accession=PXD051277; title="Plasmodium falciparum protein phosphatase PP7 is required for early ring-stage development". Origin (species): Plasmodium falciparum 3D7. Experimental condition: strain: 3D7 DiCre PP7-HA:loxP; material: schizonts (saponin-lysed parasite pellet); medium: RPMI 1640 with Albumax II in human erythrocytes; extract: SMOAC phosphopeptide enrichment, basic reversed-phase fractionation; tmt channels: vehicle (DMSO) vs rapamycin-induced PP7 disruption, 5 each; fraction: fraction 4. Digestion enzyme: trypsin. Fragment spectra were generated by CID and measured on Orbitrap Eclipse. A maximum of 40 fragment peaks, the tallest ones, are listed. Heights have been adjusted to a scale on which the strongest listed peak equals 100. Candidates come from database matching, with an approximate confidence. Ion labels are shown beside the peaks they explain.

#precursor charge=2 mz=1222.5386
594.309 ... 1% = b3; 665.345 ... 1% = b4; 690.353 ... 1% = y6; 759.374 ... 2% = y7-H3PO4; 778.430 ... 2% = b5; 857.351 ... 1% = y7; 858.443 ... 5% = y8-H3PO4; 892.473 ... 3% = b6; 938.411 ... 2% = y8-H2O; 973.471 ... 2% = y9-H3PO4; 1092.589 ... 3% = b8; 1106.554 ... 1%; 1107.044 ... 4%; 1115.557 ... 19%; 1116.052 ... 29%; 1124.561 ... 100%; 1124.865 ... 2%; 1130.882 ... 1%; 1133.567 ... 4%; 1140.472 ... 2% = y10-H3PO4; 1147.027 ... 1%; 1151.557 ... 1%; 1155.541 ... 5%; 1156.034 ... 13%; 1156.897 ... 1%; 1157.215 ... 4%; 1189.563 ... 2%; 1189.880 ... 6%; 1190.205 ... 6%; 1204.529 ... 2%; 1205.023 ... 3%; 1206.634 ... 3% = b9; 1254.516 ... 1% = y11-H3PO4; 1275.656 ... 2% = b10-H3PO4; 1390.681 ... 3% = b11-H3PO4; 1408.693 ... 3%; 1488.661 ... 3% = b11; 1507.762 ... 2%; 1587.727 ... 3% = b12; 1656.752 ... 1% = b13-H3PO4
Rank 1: [+229.1629]-SYNALNSLNS[+79.9663]DVS[+79.9663]NNSISR
Estimated confidence: fairly confident, 95%
Mods: a TMT 6/10/11-plex tag on the N-terminus, phosphorylation on S10 and phosphorylation on S13 | Molecular formula: C91[13C]4H157N28[15N]O42P2 | Error: +0.2 ppm | Matched intensity: 17% | From protein: Uncharacterized protein (PF3D7_0813000, A0A5K1K7Z9) | Protein's organism: Plasmodium falciparum | Observed mass: 2443.063 Da | Residues whose order the peaks leave open: S1-N3, S7-L8, S10-D11, N14-R19